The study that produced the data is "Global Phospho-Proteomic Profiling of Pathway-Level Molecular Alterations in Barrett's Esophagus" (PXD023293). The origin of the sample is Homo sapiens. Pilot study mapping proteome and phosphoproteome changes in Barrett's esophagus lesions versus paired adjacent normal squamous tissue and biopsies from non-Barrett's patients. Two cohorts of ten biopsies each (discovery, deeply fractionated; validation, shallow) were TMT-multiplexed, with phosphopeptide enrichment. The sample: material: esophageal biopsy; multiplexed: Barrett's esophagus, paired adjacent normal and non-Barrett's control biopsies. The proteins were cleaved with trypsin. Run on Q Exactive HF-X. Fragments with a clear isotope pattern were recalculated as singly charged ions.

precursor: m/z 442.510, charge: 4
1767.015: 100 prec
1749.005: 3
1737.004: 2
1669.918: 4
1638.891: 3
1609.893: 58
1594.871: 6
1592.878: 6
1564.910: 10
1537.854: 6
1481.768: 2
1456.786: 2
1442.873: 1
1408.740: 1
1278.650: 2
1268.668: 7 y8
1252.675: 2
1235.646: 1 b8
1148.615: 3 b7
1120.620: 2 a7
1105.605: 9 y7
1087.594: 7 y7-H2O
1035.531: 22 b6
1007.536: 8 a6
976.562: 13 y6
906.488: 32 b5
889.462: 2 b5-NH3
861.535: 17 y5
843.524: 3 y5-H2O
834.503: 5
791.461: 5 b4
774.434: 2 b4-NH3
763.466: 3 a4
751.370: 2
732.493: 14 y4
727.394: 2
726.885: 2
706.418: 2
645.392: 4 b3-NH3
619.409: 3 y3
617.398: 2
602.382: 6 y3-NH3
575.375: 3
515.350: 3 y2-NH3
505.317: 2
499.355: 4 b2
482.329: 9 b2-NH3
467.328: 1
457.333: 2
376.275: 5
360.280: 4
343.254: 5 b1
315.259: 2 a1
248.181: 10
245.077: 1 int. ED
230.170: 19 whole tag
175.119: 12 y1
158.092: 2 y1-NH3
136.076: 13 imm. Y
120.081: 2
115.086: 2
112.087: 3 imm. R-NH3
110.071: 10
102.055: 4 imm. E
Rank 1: (+229.16)-IRYEDEISK(+229.16)R [almost certain]
Modified residues: a TMT 6/10/11-plex tag on the N-terminus and a TMT 6/10/11-plex tag on K9
Monoisotopic mass: 1766.0092 Da
Explained intensity: 68%
Bonds covered: 9 of 9
Protein match: Keratin, type II cytoskeletal 80 (KRT80, Q6KB66)
Taxon: Homo sapiens
Residues whose order the peaks leave open: none